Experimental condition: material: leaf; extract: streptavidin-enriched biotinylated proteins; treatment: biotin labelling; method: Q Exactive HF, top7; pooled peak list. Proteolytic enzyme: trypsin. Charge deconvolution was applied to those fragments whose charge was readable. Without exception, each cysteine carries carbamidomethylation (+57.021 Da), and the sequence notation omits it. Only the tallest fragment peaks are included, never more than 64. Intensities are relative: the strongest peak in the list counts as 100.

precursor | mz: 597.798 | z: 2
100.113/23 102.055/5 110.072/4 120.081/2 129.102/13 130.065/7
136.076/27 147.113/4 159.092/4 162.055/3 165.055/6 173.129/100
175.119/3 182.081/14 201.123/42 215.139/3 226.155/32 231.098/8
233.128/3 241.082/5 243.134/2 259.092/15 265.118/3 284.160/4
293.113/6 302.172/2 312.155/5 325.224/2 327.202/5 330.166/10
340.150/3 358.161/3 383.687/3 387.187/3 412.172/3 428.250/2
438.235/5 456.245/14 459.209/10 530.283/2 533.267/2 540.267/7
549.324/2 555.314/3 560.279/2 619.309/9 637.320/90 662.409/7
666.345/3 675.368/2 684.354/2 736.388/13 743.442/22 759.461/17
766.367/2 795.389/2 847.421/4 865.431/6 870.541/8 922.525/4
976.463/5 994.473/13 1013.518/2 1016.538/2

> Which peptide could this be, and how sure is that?
SLEEVPKTEY (confidence 0.99)

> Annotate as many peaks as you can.
102.055 Imm-E; 136.076 Imm-Y; 173.129 a2; 182.081 y1; 201.123 b2; 215.139 internal LE-28; 226.155 internal PK; 231.098 internal TE; 241.082 internal EE-18; 243.134 internal LE; 259.092 internal EE; 293.113 y2-18; 302.172 a3; 312.155 b3-18; 325.224 internal VPK; 327.202 internal PKT; 330.166 b3; 340.150 internal EEV-18; 358.161 internal EEV; 412.172 y3; 456.245 internal PKTE; 459.209 b4; 540.267 y4; 619.309 y5-18; 637.320 y5; 736.388 y6; 847.421 y7-18; 865.431 y7; 976.463 y8-18; 994.473 y8; 1013.518 b9

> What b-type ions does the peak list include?
b2, b3, b4 and b9.

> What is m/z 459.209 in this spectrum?
m/z 459.209 = b4; the first 4 residues (SLEE), charge 1+.